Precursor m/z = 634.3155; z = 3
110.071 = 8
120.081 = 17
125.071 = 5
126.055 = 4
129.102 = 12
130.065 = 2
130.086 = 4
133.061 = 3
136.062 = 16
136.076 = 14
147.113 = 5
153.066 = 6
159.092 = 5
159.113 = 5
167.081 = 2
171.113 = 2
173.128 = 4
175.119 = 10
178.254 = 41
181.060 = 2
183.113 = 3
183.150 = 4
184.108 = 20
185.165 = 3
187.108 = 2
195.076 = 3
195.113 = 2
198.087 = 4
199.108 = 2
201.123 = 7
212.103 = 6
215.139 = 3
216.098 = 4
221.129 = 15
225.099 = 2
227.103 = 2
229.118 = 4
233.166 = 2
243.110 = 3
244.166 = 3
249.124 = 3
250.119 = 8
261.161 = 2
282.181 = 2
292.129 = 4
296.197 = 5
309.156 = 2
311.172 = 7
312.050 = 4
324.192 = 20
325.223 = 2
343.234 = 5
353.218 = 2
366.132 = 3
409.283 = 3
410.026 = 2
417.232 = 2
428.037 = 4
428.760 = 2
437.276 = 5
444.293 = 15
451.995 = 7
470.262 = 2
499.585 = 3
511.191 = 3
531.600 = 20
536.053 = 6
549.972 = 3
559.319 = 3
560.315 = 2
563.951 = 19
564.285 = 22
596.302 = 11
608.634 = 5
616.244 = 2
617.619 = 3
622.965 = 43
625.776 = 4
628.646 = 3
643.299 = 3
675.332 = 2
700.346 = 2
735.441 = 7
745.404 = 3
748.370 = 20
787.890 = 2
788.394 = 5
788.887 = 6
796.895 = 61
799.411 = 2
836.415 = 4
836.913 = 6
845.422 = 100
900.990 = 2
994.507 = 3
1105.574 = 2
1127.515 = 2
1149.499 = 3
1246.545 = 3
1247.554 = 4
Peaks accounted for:
y1	175.119
y4	444.293
y5	559.319
y6	745.404
y10++	643.299
y12++	748.370
y13++	796.895
y13+++	531.600
y14++	845.422
y14+++	563.951
y15+++	596.302
b2	212.103
b3	309.156
y13-H2O++	787.890
y14-H2O++	836.415
y14-NH3++	836.913
b2-NH3	195.076
b3-NH3	292.129
a2	184.108
parent-NH3+++	628.646
F immonium	120.081
W immonium	159.092
y14+++ 13C	564.285
Candidates:
1) NPPPPINFQEWDGLVR with a sodium ion in place of a proton (+21.982 Da) (unlocalised) - 90%
Neutral mass: 1899.925 Da

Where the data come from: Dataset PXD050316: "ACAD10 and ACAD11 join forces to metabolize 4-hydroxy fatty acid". Species: Homo sapiens. Experimental condition: material: cell lysate affinity pull-down; extract: anti-HA pull-down. Protease: trypsin. Fragmentation by HCD; spectra measured on Orbitrap Fusion Lumos.